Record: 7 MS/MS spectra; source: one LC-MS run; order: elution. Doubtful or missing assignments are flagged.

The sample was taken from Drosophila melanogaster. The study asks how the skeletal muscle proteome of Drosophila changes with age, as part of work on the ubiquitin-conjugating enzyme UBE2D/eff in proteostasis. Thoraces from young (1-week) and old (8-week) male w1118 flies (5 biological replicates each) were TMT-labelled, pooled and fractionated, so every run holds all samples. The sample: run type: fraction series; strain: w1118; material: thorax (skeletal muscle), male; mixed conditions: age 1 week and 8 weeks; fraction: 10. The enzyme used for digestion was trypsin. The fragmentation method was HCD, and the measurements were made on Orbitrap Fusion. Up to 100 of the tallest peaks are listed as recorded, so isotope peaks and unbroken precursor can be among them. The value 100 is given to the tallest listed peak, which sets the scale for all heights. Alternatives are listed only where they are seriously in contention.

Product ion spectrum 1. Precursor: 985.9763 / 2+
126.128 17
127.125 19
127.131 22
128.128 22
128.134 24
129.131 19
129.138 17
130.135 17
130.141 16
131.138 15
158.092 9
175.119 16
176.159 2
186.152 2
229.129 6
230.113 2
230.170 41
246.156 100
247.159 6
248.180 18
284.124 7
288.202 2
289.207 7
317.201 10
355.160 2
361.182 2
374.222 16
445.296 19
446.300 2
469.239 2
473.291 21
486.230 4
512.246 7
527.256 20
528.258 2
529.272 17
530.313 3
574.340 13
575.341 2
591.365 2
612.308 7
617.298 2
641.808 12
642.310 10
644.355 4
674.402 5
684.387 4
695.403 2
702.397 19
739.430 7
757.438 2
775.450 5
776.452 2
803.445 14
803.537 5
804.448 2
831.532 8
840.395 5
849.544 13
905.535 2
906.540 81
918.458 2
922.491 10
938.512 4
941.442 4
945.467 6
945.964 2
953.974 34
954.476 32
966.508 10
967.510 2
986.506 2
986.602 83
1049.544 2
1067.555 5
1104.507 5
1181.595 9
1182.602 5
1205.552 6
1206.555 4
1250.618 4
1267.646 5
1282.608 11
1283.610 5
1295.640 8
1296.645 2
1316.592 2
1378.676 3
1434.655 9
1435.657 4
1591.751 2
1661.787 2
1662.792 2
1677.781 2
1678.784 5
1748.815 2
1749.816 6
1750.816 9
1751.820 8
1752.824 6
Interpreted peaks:
175.119: y(1)
246.156: y(2)
361.182: y(3)
529.272: y(5)
317.201: b(1)
374.222: b(2)
473.291: b(3)
574.340: b(4)
702.397: b(5)
803.445: b(6)
966.508: b(7)
1067.555: b(8)
1181.595: b(9)
1295.640: b(10)
158.092: y(1)-NH3
229.129: y(2)-NH3
512.246: y(5)-NH3
612.308: y(6)-CH4SO
840.395: y(8)-CH4SO
941.442: y(9)-CH4SO
1104.507: y(10)-CH4SO
1205.552: y(11)-CH4SO
1434.655: y(13)-CH4SO
684.387: b(5)-H2O
1049.544: b(8)-H2O
1378.676: b(11)-CH4SO
1661.787: b(14)-CH4SO
289.207: a(1)
445.296: a(3)
674.402: a(5)
775.450: a(6)
938.512: a(7)
1267.646: a(10)
953.974: p-CH4SO++
230.113: int. TQ
284.124: int. PAD
355.160: int. PADA
230.170: intact tag
126.128: tag reporter
127.125: tag reporter
127.131: tag reporter
128.128: tag reporter
128.134: tag reporter
129.131: tag reporter
129.138: tag reporter
130.135: tag reporter
130.141: tag reporter
131.138: tag reporter
247.159: y(2) isotope
446.300: a(3) isotope
575.341: b(4) isotope
776.452: a(6) isotope
804.448: b(6) isotope
954.476: p-CH4SO++ isotope
967.510: b(7) isotope
1182.602: b(9) isotope
1206.555: y(11)-CH4SO isotope
1296.645: b(10) isotope
1435.657: y(13)-CH4SO isotope
1662.792: b(14)-CH4SO isotope
Proposed sequence: (+229.16)-SGVTQTYTNNM(+15.99)PADAR, 99%
Precursor error: +0.7 ppm; From protein: GEO08227p1 (Npc2h, Q9VA41)

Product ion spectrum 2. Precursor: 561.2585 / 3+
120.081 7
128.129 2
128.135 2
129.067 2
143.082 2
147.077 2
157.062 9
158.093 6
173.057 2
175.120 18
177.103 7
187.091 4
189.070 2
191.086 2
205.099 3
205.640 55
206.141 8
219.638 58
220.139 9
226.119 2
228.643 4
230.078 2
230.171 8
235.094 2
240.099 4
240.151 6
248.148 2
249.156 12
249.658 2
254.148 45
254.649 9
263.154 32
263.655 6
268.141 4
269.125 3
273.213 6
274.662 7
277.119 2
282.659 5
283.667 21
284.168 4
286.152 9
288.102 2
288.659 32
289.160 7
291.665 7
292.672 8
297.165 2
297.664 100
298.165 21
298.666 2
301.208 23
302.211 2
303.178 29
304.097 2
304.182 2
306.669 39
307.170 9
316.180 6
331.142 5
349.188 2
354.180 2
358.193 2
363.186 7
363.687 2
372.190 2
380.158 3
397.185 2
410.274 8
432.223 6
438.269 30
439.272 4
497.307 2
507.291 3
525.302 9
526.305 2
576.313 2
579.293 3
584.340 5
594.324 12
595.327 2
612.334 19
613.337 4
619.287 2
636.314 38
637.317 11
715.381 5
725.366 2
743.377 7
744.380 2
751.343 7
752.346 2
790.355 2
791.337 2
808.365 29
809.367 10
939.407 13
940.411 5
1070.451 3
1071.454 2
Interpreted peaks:
175.120: y(1)
303.178: y(2)
432.223: y(3)
579.293: y(4)
636.314: y(5)
751.343: y(6)
808.365: y(7)
939.407: y(8)
1070.451: y(9)
301.208: b(1)
438.269: b(2)
219.638: b(2)++
525.302: b(3)
263.154: b(3)++
612.334: b(4)
306.669: b(4)++
743.377: b(5)
372.190: b(5)++
158.093: y(1)-NH3
286.152: y(2)-NH3
619.287: y(5)-NH3
790.355: y(7)-H2O
791.337: y(7)-NH3
507.291: b(3)-H2O
254.148: b(3)-H2O++
594.324: b(4)-H2O
297.664: b(4)-H2O++
725.366: b(5)-H2O
363.186: b(5)-H2O++
273.213: a(1)
410.274: a(2)
497.307: a(3)
584.340: a(4)
715.381: a(5)
173.057: int. GD
177.103: int. GF-CO
189.070: int. MG
205.099: int. GF
230.078: int. GDG
277.119: int. FE
304.097: int. MGD
120.081: imm F
230.171: intact tag
128.129: tag reporter
128.135: tag reporter
220.139: b(2)++ isotope
254.649: b(3)-H2O++ isotope
263.655: b(3)++ isotope
298.165: b(4)-H2O++ isotope
298.666: b(4)-H2O++ 2nd isotope
302.211: b(1) isotope
304.182: y(2) isotope
307.170: b(4)++ isotope
363.687: b(5)-H2O++ isotope
439.272: b(2) isotope
526.305: b(3) isotope
595.327: b(4)-H2O isotope
613.337: b(4) isotope
637.317: y(5) isotope
744.380: b(5) isotope
752.346: y(6) isotope
809.367: y(7) isotope
940.411: y(8) isotope
1071.454: y(9) isotope
Proposed sequence: (+229.16)-AHSSMMGDGFEQR, 99%
Precursor error: -0.9 ppm; From protein: Phosphoglycerate kinase (Pgk, Q01604)

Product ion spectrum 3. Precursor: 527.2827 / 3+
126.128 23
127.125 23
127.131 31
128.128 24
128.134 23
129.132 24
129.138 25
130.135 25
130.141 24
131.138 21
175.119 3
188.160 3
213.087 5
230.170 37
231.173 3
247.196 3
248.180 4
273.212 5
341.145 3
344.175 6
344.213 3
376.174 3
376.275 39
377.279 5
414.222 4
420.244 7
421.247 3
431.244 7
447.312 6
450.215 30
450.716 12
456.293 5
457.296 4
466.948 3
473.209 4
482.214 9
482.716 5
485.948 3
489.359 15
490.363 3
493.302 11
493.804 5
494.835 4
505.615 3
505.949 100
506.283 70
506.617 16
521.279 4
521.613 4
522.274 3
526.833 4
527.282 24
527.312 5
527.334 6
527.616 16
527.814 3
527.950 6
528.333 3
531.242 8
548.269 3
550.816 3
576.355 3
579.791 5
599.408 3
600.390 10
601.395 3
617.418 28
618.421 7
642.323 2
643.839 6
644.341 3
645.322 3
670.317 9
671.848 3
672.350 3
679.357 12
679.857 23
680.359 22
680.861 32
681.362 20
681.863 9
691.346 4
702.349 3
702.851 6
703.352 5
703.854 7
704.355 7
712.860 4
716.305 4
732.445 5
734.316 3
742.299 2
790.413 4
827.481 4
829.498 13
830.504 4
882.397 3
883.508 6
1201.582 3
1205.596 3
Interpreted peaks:
376.275: y(1)
489.359: y(2)
617.418: y(3)
732.445: y(4)
829.498: y(5)
493.302: y(6)++
550.816: y(7)++
376.174: b(4)++
482.214: b(6)++
599.408: y(3)-H2O
600.390: y(3)-NH3
531.242: b(3)-CH4SO
734.316: b(4)-NH3
473.209: b(6)-H2O++
505.949: p-CH4SO+++
521.279: p-H2O+++
527.282: p+++
341.145: int. PDQ
230.170: intact tag
126.128: tag reporter
127.125: tag reporter
127.131: tag reporter
128.128: tag reporter
128.134: tag reporter
129.132: tag reporter
129.138: tag reporter
130.135: tag reporter
130.141: tag reporter
131.138: tag reporter
231.173: intact tag isotope
377.279: y(1) isotope
482.716: b(6)++ isotope
490.363: y(2) isotope
493.804: y(6)++ isotope
506.283: p-CH4SO+++ isotope
506.617: p-CH4SO+++ 2nd isotope
521.613: p-H2O+++ isotope
527.616: p+++ isotope
527.950: p+++ 2nd isotope
601.395: y(3)-NH3 isotope
618.421: y(3) isotope
830.504: y(5) isotope
Proposed sequence: [+229.1629]-M[+15.9949]CDRPDQLK[+229.1629], 90%
From protein: Isoform Indirect flight muscle of Myosin light chain alkali (Mlc1, P06742-2)

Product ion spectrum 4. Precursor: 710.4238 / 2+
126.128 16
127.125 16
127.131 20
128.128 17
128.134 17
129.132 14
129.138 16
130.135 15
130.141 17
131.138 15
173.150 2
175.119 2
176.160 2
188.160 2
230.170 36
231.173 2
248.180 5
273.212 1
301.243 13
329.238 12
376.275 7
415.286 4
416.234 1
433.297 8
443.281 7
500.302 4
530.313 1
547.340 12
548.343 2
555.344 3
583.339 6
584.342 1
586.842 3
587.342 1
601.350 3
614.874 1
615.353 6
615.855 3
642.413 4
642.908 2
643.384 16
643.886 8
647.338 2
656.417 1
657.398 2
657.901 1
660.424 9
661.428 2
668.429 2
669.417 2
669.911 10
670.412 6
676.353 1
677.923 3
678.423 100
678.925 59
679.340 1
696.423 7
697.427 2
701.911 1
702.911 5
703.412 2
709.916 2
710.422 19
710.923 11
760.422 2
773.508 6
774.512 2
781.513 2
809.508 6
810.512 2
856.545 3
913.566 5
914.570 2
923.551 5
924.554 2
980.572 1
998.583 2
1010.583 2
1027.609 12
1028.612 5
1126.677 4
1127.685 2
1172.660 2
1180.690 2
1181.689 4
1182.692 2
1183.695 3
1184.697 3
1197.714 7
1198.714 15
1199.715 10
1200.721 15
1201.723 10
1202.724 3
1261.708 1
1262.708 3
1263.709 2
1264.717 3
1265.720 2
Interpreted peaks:
376.275: y(1)
433.297: y(2)
547.340: y(3)
660.424: y(4)
773.508: y(5)
329.238: b(1)
443.281: b(2)
500.302: b(3)
647.338: b(4)
760.422: b(5)
530.313: y(3)-NH3
642.413: y(4)-H2O
856.545: y(6)-CH4SO
913.566: y(7)-CH4SO
1027.609: y(8)-CH4SO
583.339: b(4)-CH4SO
696.423: b(5)-CH4SO
809.508: b(6)-CH4SO
923.551: b(7)-CH4SO
980.572: b(8)-CH4SO
301.243: a(1)
415.286: a(2)
678.423: p-CH4SO++
701.911: p-NH3++
710.422: p++
230.170: intact tag
126.128: tag reporter
127.125: tag reporter
127.131: tag reporter
128.128: tag reporter
128.134: tag reporter
129.132: tag reporter
129.138: tag reporter
130.135: tag reporter
130.141: tag reporter
131.138: tag reporter
231.173: intact tag isotope
548.343: y(3) isotope
584.342: b(4)-CH4SO isotope
661.428: y(4) isotope
678.925: p-CH4SO++ isotope
697.427: b(5)-CH4SO isotope
710.923: p++ isotope
774.512: y(5) isotope
810.512: b(6)-CH4SO isotope
914.570: y(7)-CH4SO isotope
924.554: b(7)-CH4SO isotope
1028.612: y(8)-CH4SO isotope
Proposed sequence: (+229.16)-VNGM(+15.99)LLNGK(+229.16), 99%
Precursor error: +0.7 ppm; From protein: Polyadenylate-binding protein (pAbp, P21187)

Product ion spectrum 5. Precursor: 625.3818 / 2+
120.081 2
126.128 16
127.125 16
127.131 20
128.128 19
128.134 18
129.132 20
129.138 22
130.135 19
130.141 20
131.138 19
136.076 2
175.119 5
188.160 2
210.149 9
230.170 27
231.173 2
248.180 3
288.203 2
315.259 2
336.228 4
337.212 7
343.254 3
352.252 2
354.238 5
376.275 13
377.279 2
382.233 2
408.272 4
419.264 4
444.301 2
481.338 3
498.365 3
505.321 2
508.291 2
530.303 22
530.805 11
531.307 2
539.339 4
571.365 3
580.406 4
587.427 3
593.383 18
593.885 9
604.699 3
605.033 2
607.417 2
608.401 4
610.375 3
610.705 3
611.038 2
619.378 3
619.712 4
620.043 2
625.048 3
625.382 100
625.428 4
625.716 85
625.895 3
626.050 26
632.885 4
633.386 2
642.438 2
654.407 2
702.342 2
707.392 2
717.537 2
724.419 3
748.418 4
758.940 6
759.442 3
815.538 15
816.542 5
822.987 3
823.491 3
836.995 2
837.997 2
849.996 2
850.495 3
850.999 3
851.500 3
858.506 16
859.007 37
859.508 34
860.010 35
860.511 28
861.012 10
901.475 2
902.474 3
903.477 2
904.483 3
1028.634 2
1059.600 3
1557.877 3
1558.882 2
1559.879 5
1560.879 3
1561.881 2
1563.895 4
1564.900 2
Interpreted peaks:
376.275: y(1)
343.254: b(1)
571.365: b(3)
315.259: a(1)
593.383: p-CH4SO++
625.382: p++
230.170: intact tag
126.128: tag reporter
127.125: tag reporter
127.131: tag reporter
128.128: tag reporter
128.134: tag reporter
129.132: tag reporter
129.138: tag reporter
130.135: tag reporter
130.141: tag reporter
131.138: tag reporter
231.173: intact tag isotope
377.279: y(1) isotope
593.885: p-CH4SO++ isotope
Proposed sequence: (+229.16)-LLDVM(+15.99)GK(+229.16), 45%; else (+229.16)-LIDVM(+15.99)GK(+229.16), 45%

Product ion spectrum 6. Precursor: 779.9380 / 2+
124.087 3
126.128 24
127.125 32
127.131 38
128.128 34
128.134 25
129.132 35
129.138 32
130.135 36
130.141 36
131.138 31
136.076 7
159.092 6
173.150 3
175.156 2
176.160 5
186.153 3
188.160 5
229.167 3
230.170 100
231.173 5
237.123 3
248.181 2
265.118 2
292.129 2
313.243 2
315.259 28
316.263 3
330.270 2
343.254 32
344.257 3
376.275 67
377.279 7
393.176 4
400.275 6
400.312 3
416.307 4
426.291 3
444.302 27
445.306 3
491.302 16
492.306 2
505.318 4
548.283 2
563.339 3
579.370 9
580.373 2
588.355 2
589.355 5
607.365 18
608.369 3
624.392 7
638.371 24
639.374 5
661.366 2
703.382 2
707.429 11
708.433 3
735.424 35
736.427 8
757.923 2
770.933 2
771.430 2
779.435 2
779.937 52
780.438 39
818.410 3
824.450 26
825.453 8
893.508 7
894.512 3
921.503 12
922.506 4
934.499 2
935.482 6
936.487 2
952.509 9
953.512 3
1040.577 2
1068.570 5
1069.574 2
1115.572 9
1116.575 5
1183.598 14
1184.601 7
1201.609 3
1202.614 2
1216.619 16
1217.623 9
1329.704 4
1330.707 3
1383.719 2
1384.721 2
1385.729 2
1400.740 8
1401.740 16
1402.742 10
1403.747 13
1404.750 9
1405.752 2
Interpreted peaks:
376.275: y(1)
491.302: y(2)
638.371: y(3)
824.450: y(4)
952.509: y(5)
1115.572: y(6)
1216.619: y(7)
343.254: b(1)
444.302: b(2)
607.365: b(3)
735.424: b(4)
921.503: b(5)
1068.570: b(6)
1183.598: b(7)
934.499: y(5)-H2O
935.482: y(5)-NH3
426.291: b(2)-H2O
589.355: b(3)-H2O
315.259: a(1)
416.307: a(2)
579.370: a(3)
707.429: a(4)
893.508: a(5)
1040.577: a(6)
770.933: p-H2O++
771.430: p-NH3++
779.937: p++
237.123: int. TY-CO
265.118: int. TY
292.129: int. YQ
393.176: int. TYQ
136.076: imm Y
159.092: imm W
230.170: intact tag
126.128: tag reporter
127.125: tag reporter
127.131: tag reporter
128.128: tag reporter
128.134: tag reporter
129.132: tag reporter
129.138: tag reporter
130.135: tag reporter
130.141: tag reporter
131.138: tag reporter
231.173: intact tag isotope
316.263: a(1) isotope
344.257: b(1) isotope
377.279: y(1) isotope
445.306: b(2) isotope
492.306: y(2) isotope
580.373: a(3) isotope
608.369: b(3) isotope
639.374: y(3) isotope
708.433: a(4) isotope
736.427: b(4) isotope
780.438: p++ isotope
825.453: y(4) isotope
894.512: a(5) isotope
922.506: b(5) isotope
936.487: y(5)-NH3 isotope
953.512: y(5) isotope
1069.574: b(6) isotope
1116.575: y(6) isotope
1184.601: b(7) isotope
1217.623: y(7) isotope
Proposed sequence: (+229.16)-ITYQWFDK(+229.16), 99%
Precursor error: +1.1 ppm

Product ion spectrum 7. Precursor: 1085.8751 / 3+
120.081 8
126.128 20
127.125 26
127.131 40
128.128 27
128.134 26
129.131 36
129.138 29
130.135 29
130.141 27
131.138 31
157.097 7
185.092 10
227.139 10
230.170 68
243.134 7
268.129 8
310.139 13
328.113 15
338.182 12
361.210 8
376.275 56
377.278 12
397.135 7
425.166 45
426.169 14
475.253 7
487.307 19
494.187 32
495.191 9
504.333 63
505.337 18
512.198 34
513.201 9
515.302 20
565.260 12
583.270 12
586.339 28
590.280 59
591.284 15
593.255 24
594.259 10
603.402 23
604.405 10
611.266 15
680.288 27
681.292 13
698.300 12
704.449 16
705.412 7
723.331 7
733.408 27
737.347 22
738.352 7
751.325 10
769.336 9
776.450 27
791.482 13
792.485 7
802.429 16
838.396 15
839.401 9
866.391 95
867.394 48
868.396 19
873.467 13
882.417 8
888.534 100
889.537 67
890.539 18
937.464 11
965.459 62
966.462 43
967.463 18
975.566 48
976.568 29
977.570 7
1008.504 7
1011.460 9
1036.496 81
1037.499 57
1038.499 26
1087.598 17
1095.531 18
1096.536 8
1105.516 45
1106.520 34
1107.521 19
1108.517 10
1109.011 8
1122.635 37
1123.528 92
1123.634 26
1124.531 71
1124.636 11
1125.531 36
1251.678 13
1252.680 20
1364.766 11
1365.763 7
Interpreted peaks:
376.275: y(1)
504.333: y(2)
603.402: y(3)
704.449: y(4)
791.482: y(5)
888.534: y(6)
975.566: y(7)
1122.635: y(8)
1251.678: y(9)
1364.766: y(10)
361.210: b(1)
475.253: b(2)
590.280: b(3)
737.347: b(4)
866.391: b(5)
965.459: b(6)
1036.496: b(7)
1123.528: b(8)
487.307: y(2)-NH3
1105.516: b(8)-H2O
838.396: a(5)
937.464: a(6)
1008.504: a(7)
1095.531: a(8)
157.097: int. SP-CO
185.092: int. SP
243.134: int. LE
310.139: int. PPD
328.113: int. PDD
425.166: int. PPDD
512.198: int. PPDDS
611.266: int. PPDDSV
120.081: imm F
230.170: intact tag
126.128: tag reporter
127.125: tag reporter
127.131: tag reporter
128.128: tag reporter
128.134: tag reporter
129.131: tag reporter
129.138: tag reporter
130.135: tag reporter
130.141: tag reporter
131.138: tag reporter
377.278: y(1) isotope
426.169: int. PPDD isotope
505.337: y(2) isotope
513.201: int. PPDDS isotope
591.284: b(3) isotope
604.405: y(3) isotope
738.352: b(4) isotope
792.485: y(5) isotope
839.401: a(5) isotope
867.394: b(5) isotope
868.396: b(5) 2nd isotope
889.537: y(6) isotope
890.539: y(6) 2nd isotope
966.462: b(6) isotope
967.463: b(6) 2nd isotope
976.568: y(7) isotope
977.570: y(7) 2nd isotope
1037.499: b(7) isotope
1038.499: b(7) 2nd isotope
1096.536: a(8) isotope
1106.520: b(8)-H2O isotope
1107.521: b(8)-H2O 2nd isotope
1108.517: b(8)-H2O 3rd isotope
1123.634: y(8) isotope
1124.531: b(8) isotope
1124.636: y(8) 2nd isotope
1125.531: b(8) 2nd isotope
1365.763: y(10) isotope
Proposed sequence: (+229.16)-MNDFEVASPPDDSVSALEFSPSTVQK(+229.16), 99%
Precursor error: -0.7 ppm; From protein: Protein Rae1 (Rae1, Q9W2E7)